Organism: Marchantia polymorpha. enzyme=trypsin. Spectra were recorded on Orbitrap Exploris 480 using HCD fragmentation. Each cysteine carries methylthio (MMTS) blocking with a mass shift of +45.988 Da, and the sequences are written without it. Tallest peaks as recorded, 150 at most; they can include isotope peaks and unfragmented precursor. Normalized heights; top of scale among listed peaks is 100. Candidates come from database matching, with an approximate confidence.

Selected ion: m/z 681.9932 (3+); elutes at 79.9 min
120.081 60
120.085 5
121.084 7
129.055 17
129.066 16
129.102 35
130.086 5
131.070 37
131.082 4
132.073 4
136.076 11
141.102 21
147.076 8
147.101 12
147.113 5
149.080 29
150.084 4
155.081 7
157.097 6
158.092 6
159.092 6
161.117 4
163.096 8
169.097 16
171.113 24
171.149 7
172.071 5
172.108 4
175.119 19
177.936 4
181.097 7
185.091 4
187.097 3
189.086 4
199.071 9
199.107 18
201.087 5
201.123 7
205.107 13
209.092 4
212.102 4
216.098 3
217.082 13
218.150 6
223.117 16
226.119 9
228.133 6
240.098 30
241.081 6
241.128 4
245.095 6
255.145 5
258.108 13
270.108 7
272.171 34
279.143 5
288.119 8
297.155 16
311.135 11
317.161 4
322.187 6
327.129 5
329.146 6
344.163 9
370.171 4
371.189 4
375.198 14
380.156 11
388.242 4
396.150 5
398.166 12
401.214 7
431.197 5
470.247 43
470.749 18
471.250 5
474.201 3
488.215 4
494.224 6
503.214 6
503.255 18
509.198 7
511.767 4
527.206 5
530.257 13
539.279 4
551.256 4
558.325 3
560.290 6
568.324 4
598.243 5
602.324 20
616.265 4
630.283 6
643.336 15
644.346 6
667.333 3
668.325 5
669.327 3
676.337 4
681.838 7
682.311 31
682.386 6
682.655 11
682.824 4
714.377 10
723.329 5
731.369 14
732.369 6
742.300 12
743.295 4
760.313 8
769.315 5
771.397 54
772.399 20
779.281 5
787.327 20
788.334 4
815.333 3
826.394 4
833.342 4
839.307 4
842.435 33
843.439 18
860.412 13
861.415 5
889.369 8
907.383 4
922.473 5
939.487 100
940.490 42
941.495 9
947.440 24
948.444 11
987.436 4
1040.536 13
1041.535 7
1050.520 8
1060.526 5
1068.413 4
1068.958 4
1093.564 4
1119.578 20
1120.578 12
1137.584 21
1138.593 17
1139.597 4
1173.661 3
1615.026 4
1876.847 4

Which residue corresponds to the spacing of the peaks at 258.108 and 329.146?
They sit 71.038 apart, and that matches alanine (A) (residue mass 71.037).

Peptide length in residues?
Peptide length = 20 residues.

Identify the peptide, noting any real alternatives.
EQASEAGSFPTPAGALEEPR
How sure: 0.99
Other contenders: none found

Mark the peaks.
* 120.08 = immonium F
* 121.08 = immonium F M+1
* 129.07 = internal-AG
* 141.10 = internal-PA-CO
* 158.09 = y1-NH3+
* 169.10 = internal-PA
* 171.11 = internal-PT-CO
* 175.12 = y1+
* 181.10 = internal-PT-H2O
* 189.09 = internal-SE-CO
* 199.07 = internal-SE-H2O
* 199.11 = internal-PT
* 201.09 = internal-EA
* 216.10 = internal-AGS
* 217.08 = internal-SE
* 226.12 = internal-PAG
* 240.10 = b2-H2O+
* 241.08 = b2-NH3+
* 255.15 = y2-NH3+
* 258.11 = b2+
* 270.11 = internal-ASE-H2O
* 272.17 = y2+
* 288.12 = internal-ASE
* 297.16 = internal-PAGA
* 311.14 = b3-H2O+
* 329.15 = b3+
* 371.19 = internal-GALE
* 398.17 = b4-H2O+
* 401.21 = y3+
* 470.25 = y9++
* 470.75 = y9++ M+1
* 471.25 = y9++ M+2
* 511.77 = y10-H2O++
* 527.21 = b5-H2O+
* 530.26 = y4+
* 539.28 = internal-PAGALE
* 560.29 = y11-H2O++
* 598.24 = b6-H2O+
* 643.34 = y5+
* 714.38 = y6+
* 742.30 = b8-H2O+
* 760.31 = b8+
* 771.40 = y7+
* 772.40 = y7+ M+1
* 842.44 = y8+
* 843.44 = y8+ M+1
* 889.37 = b9-H2O+
* 907.38 = b9+
* 939.49 = y9+
* 940.49 = y9+ M+1
* 941.50 = y9+ M+2
* 1040.54 = y10+
* 1041.54 = y10+ M+1
* 1119.58 = y11-H2O+
* 1120.58 = y11-H2O+ M+1
* 1137.58 = y11+
* 1138.59 = y11+ M+1
* 1139.60 = y11+ M+2

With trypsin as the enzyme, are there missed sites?
There are none.

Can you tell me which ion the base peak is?
The signal at m/z 939.487 corresponds to y9+, namely the last 9 residues (PAGALEEPR), charge 1+.